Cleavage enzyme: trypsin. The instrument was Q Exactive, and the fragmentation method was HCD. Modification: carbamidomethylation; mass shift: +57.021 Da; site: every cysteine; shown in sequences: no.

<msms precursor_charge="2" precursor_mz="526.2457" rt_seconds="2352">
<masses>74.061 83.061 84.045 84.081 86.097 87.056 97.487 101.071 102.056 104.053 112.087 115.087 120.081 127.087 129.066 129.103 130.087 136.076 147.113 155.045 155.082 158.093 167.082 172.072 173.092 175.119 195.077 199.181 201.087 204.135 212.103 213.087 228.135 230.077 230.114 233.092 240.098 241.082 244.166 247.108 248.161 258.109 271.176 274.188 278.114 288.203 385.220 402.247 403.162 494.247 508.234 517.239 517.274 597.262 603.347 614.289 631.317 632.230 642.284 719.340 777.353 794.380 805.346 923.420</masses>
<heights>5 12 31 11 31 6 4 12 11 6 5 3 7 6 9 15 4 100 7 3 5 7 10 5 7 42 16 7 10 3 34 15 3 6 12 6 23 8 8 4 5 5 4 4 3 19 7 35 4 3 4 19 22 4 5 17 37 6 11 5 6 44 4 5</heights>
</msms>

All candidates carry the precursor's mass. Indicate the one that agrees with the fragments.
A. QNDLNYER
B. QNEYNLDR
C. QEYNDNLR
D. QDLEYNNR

C, QEYNDNLR. Ion matches (b and y): 2 for A, 3 for B, 8 for C and 2 for D.

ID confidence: 99%
Peaks accounted for:
ion	m/z
y1+	175.119
y2+	288.203
y3+	402.247
y4+	517.274
y5+	631.317
y6+	794.380
y7+	923.420
b2+	258.109
y1-NH3+	158.093
y2-NH3+	271.176
y3-NH3+	385.220
y5-NH3+	614.289
y6-NH3+	777.353
b2-H2O+	240.098
b2-NH3+	241.082
b3-H2O+	403.162
b5-H2O+	632.230
a1+	101.071
a2+	230.114
precursor-H2O++	517.239
internal NL	228.135
internal ND	230.077
internal YN	278.114
immonium E-H2O	84.045
immonium L/I	86.097
immonium N	87.056
immonium E	102.056
immonium R-NH3	112.087
immonium Y	136.076